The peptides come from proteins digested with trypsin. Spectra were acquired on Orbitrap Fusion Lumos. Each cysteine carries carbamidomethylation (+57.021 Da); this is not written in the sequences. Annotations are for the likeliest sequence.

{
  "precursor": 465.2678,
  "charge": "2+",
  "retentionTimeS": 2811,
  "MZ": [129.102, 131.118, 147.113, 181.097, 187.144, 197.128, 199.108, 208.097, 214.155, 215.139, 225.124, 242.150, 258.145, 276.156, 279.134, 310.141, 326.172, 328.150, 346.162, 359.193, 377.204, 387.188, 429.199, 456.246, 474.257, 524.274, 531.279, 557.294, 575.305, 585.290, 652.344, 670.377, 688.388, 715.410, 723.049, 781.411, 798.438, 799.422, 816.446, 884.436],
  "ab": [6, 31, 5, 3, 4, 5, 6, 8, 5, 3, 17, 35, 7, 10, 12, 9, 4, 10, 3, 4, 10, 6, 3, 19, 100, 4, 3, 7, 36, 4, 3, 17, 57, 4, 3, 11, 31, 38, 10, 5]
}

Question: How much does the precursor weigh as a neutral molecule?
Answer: (m/z − 1.00728) × 2 = 928.521 Da.

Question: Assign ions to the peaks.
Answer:
474.26  y4
688.39  y6
799.42  y7-NH3
575.31  y5
242.15  b2
798.44  y7-H2O
456.25  y4-H2O
225.12  b2-NH3
670.38  y6-H2O
328.15  PTE internal
816.45  y7
276.16  y2
377.20  y3
310.14  PTE-H2O internal
258.15  y2-H2O
557.29  y5-H2O
129.10  y1-H2O
199.11  TP internal
147.11  y1
214.16  a2
197.13  LT-H2O internal
187.14  LT-CO internal
359.19  y3-H2O
181.10  TP-H2O internal
215.14  LT internal
429.20  TPTE internal

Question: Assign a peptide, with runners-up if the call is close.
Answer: LQLTPTEK (confidence 0.99)

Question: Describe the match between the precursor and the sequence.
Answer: The error is -2.0 ppm, given a calculated m/z of 465.2687.

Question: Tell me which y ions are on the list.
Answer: y1, y2, y3, y4, y5, y6 and y7.

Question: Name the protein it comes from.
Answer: EF-hand domain-containing protein (g.40042, A0A1B6FG69, Cuerna arida), residues 227 to 234.